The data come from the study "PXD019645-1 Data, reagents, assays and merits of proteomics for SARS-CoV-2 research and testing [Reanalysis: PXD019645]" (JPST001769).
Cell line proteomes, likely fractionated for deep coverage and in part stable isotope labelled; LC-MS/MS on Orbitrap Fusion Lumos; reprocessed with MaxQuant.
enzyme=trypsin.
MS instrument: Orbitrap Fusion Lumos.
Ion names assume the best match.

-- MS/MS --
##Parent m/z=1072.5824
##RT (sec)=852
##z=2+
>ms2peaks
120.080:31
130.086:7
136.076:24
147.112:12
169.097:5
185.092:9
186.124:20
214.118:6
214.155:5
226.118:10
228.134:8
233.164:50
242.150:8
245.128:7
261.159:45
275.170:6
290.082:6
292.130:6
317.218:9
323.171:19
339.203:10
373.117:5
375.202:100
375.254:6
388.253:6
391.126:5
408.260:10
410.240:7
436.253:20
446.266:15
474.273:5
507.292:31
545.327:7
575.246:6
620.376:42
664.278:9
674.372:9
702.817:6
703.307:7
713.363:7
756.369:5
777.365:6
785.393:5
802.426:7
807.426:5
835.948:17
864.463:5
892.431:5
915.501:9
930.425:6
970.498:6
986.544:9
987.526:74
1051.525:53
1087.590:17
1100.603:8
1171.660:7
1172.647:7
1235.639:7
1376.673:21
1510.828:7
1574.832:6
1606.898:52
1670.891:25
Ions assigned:
immonium F 120.080
y1-NH3 130.086
immonium Y 136.076
y1 147.112
internal NV-CO 186.124
internal NV 214.118
internal QI-CO 214.155
internal PQ 226.118
internal IN 228.134
a2 233.164
internal QI 242.150
b2 261.159
y2 275.170
internal YQ 292.130
internal PPQ 323.171
internal PQI 339.203
b3 375.202
y3 388.253
internal PQIA 410.240
internal PPQI 436.253
b4 474.273
internal PPQIA 507.292
internal PPQIAL 620.376
internal PM[+15.9949]YQQ 664.278
y6 807.426
y14++ 835.948
y8-CH4SO 987.526
y8 1051.525
y9-CH4SO 1100.603
y10 1235.639
y14-CH4SO 1606.898
y14 1670.891
Likeliest peptide: FINVPPQIALPM[+15.9949]YQQLQK (prob. 99%)
PTMs: oxidation on M12; Formula: C100H158N24O26S; Precursor mass error: +0.1 ppm; Intensity explained: 75%; Backbone bonds with an ion: 9 of 17; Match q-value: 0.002; Order taken from the database: F1-I2, P5-I8, A9-L10, P11-M12, Y13-Q15